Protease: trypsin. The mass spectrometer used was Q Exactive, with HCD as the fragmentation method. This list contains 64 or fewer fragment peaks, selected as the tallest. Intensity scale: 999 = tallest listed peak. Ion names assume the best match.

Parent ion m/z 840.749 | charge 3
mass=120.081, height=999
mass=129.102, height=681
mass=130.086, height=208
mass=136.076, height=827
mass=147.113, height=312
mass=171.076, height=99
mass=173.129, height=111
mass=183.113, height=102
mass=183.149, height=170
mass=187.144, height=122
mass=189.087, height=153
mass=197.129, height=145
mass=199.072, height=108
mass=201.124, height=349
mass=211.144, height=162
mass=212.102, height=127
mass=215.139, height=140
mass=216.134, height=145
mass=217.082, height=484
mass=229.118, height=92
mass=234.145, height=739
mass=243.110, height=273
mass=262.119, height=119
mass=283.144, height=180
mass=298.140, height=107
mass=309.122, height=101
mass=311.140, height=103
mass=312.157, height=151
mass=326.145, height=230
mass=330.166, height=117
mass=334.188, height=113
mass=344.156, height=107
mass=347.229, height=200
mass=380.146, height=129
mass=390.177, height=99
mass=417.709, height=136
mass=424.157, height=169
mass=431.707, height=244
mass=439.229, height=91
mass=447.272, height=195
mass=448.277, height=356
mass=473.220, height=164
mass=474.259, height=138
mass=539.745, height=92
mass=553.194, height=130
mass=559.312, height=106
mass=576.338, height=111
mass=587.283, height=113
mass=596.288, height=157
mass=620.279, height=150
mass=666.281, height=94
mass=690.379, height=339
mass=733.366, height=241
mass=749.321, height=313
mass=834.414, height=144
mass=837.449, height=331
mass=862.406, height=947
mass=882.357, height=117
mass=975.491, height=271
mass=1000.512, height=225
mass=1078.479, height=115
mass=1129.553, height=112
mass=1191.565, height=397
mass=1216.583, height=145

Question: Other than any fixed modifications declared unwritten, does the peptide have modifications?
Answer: No modification to report.

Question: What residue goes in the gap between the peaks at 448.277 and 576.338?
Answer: The two peaks differ by 128.061; this matches glutamine (Q), residue mass 128.059.

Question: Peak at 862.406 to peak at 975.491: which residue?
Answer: The interval measures 113.085 and matches leucine or isoleucine (L/I), residue mass 113.084.

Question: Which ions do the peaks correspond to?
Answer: 120.081: imm(F); 129.102: y1-H2O; 130.086: y1-NH3; 136.076: imm(Y); 147.113: y1; 173.129: int. LS-CO; 183.113: int. LS-H2O; 183.149: a2; 187.144: int. IT-CO; 189.087: int. TD-CO; 197.129: int. PV; 199.072: int. TD-H2O; 201.124: int. LS; 211.144: b2; 215.139: int. IT; 216.134: y2-H2O; 217.082: int. TD; 229.118: int. DL; 234.145: y2; 243.110: int. NQ; 262.119: int. FN; 283.144: int. YF-CO; 311.140: int. YF; 312.157: int. ITD-H2O; 326.145: int. NQT-H2O; 330.166: int. ITD; 334.188: int. PVH; 344.156: int. NQT; 347.229: y3; 380.146: int. SEY; 390.177: int. FNQ; 424.157: int. HGND; 431.707: b8²⁺; 447.272: b4; 448.277: y4; 559.312: y5-NH3; 576.338: y5; 587.283: b11-H2O²⁺; 596.288: b11²⁺; 620.279: int. PVHGND; 690.379: y6; 733.366: b7; 834.414: a8; 837.449: y7; 862.406: b8; 975.491: b9; 1000.512: y8; 1129.553: y9; 1191.565: b11; 1216.583: y10

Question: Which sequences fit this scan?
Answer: {"LPVHGNDEITDLSEYFNQTISK": "very strong, 99%"}

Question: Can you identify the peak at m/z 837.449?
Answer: That peak, m/z 837.449, is y7: the last 7 residues (FNQTISK), charge 1+.

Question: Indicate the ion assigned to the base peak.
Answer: m/z 120.081 represents imm(F), namely the immonium ion of phenylalanine.

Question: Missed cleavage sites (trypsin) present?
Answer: It has none.